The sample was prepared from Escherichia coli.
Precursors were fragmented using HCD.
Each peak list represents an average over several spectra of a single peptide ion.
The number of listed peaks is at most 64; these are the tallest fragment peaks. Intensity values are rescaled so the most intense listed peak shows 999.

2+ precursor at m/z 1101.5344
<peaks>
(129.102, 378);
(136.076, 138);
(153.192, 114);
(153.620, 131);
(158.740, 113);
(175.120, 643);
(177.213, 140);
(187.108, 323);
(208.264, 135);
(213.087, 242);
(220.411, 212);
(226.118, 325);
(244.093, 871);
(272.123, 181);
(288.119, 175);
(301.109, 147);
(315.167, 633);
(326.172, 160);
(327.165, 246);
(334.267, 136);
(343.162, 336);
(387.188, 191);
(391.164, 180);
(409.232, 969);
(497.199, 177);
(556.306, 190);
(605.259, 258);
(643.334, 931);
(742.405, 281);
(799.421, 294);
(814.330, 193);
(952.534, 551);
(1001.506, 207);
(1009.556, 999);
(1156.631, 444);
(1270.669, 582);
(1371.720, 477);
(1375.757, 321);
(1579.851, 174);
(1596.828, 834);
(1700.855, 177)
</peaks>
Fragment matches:
m/z 175.120: y1+
m/z 409.232: y3+
m/z 556.306: y4+
m/z 643.334: y5+
m/z 742.405: y6+
m/z 952.534: y8+
m/z 1009.556: y9+
m/z 1156.631: y10+
m/z 1270.669: y11+
m/z 1371.720: y12+
m/z 1596.828: y14+
m/z 244.093: b3+
m/z 343.162: b4+
m/z 814.330: b8-NH3+
m/z 315.167: a4+
m/z 187.108: internal VS
m/z 213.087: internal DP
m/z 226.118: internal PQ
m/z 272.123: internal GDV
m/z 327.165: internal PQT
Peptide matches:
  AGDVF[+0.9840]DPQTNFGPLVSFPHR (very high, 99%)
Modified residues: deamidation on F5
Chemical formula: C101H144N26O30
Share of listed intensity explained: 72%
Backbone bonds with an ion: 13 of 19
From protein: Betaine aldehyde dehydrogenase (betB, P17445)
Organism: Escherichia coli
Order not fixed by the main ion series: A1-D3, F5-D6, P7-Q8, P13-L14, P18-H19